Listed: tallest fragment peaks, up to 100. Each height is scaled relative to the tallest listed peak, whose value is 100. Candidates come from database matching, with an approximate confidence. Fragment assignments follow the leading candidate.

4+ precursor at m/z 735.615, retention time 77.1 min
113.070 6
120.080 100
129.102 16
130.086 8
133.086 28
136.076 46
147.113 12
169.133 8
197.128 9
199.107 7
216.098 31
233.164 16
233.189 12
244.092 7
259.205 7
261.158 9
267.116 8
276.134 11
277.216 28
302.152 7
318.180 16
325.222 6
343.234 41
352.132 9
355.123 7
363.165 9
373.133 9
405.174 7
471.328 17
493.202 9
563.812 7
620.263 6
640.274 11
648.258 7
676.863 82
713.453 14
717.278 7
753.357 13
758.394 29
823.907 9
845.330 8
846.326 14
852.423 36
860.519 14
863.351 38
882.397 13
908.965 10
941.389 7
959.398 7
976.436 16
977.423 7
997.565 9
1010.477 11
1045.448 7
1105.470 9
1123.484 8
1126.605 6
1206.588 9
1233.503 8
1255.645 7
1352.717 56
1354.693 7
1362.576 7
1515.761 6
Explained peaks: 147.113 (y1) | 343.234 (y3) | 471.328 (y4) | 713.453 (y6) | 860.519 (y7) | 997.565 (y8) | 1126.605 (y9) | 563.812 (y9²⁺) | 1255.645 (y10) | 1352.717 (y11) | 676.863 (y11²⁺) | 1515.761 (y12) | 758.394 (y12²⁺) | 823.907 (y13²⁺) | 852.423 (y14²⁺) | 908.965 (y15²⁺) | 216.098 (b2) | 363.165 (b3) | 620.263 (b5) | 863.351 (b7) | 976.436 (b8) | 1123.484 (b9) | 129.102 (y1-H2O) | 130.086 (y1-NH3) | 325.222 (y3-H2O) | 717.278 (b6-NH3) | 845.330 (b7-H2O) | 846.326 (b7-NH3) | 959.398 (b8-NH3) | 1105.470 (b18-NH3²⁺) | 169.133 (internal-PV-CO) | 197.128 (internal-PV) | 233.164 (internal-LF-CO) | 244.092 (internal-EN) | 261.158 (internal-LF) | 276.134 (internal-QF) | 302.152 (internal-LGM) | 318.180 (internal-FLG) | 352.132 (internal-GMY) | 355.123 (internal-ENE-H2O) | 373.133 (internal-ENE) | 405.174 (internal-FQE) | 493.202 (internal-PEEH) | 640.274 (internal-PEEHF) | 753.357 (internal-PEEHFI) | 120.080 (immonium F) | 136.076 (immonium Y)
Putative IDs:
- SQFQENELFLGMYPEEHFIEKPVK (secure, 99%)
Backbone bonds with an ion: 18 of 23; From protein: Polyunsaturated fatty acid 5-lipoxygenase (ALOX5, P09917); Location: 609-632; Residues whose order the peaks leave open: S1-Q2, Q4-E5, N6-E7, I19-E20, P22-V23

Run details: The material is from Homo sapiens. Fragmentation type: HCD.